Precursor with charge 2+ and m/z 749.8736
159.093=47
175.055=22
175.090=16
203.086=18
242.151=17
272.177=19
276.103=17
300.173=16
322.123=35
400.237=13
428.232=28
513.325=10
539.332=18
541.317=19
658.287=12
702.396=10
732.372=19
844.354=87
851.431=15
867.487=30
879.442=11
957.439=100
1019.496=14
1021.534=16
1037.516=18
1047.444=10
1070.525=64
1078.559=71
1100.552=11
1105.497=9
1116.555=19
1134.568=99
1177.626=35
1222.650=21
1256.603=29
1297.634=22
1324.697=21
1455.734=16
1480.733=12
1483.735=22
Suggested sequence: GALWILGEYC(cam)STK with an M+1 precursor
Estimated confidence: strong
PTMs: carbamidomethylation on C10 | Chemical formula: C68H104N16O20S | Monoisotopic mass: 1496.7334 Da | Precursor neutral mass: 1497.733 Da (M+1 peak) | Order taken from the database: G1-L3, G7-E8, Y9-K13
Fragment annotation: imm W 159.093, b3 242.151, a4 400.237, b4 428.232, a5 513.325, b5 541.317, y5 658.287, y7 844.354, y8 957.439, y9 1070.525, y10 1256.603

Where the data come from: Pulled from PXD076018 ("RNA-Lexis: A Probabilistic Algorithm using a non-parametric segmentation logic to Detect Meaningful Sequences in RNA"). In terms of species, the sample is from Homo sapiens. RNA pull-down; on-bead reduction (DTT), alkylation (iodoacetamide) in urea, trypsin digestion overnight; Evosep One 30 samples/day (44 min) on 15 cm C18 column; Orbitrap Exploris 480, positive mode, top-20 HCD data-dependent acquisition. Protein digestion was performed with trypsin. The spectra were recorded on Orbitrap Exploris 480. Fragment m/z values are singly charged equivalents where a charge could be assigned, and as recorded otherwise.